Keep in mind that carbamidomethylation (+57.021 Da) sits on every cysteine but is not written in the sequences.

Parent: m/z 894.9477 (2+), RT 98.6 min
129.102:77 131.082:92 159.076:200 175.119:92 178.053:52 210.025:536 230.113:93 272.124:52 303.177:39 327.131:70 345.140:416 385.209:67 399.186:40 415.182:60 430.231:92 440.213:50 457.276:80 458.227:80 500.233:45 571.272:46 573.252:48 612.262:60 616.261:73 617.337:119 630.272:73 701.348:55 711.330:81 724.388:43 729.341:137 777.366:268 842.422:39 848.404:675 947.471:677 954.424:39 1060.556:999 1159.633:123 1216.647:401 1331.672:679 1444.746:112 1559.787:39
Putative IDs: {"SAADIDGVIVACSNLQR": "99%"}
PTMs: only the fixed ones
Error: -1.5 ppm
Explained intensity: 85%
Bonds covered: 13 of 16
Protein's organism: Pseudomonas aeruginosa
Order not shown by the fragments: S1-A2, S13-L15
Peak assignments:
175.119: y1 +R
303.177: y2 +Q
617.337: y5 +SNL
777.366: y6 +C
848.404: y7 +A
947.471: y8 +V
1060.556: y9 +I
1159.633: y10 +V
1216.647: y11 +G
1331.672: y12 +D
1444.746: y13 +I
1559.787: y14 +D
159.076: b2 +SA
230.113: b3 +A
345.140: b4 +D
458.227: b5 +I
573.252: b6 +D
630.272: b7 +G
729.341: b8 +V
842.422: b9 +I
327.131: b4-H2O
440.213: b5-H2O
612.262: b7-H2O
711.330: b8-H2O
131.082: a2
430.231: a5
701.348: a8
272.124: internal DGV
385.209: internal IDGV
415.182: internal ADID

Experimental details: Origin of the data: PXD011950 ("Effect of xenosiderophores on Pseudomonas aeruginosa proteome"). The sample was sourced from Pseudomonas aeruginosa PAO1. Cells lysed by sonication; protein precipitated with ammonium acetate in methanol, reduced, alkylated and digested with trypsin; nanoLC-MS/MS on an EASY-nLC 1000 with a Q Exactive Plus, label-free shotgun proteomics. Conditions of this sample: strain: PAO1; material: cell lysate; medium: iron-starvation medium. The digesting enzyme was trypsin.